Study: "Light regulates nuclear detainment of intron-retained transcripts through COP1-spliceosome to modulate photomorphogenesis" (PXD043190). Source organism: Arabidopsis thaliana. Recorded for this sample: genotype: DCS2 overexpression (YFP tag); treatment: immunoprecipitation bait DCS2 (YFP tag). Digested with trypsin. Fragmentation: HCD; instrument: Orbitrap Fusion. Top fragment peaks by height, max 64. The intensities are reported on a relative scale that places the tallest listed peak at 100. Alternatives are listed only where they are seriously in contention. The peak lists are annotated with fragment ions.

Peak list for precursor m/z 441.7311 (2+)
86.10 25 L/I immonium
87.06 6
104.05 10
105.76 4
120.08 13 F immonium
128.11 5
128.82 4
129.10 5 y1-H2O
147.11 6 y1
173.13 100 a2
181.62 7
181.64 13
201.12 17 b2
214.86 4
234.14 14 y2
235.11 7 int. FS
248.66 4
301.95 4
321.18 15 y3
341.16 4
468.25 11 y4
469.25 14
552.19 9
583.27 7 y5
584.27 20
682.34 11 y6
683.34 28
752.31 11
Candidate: SLVDFSSK, high, 99%
Modified residues: none
Chemical formula: C39H63N9O14
Monoisotopic mass: 881.4494 Da
Explained intensity: 61%
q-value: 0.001
Protein's organism: Arabidopsis thaliana
Neutral mass: 881.448 Da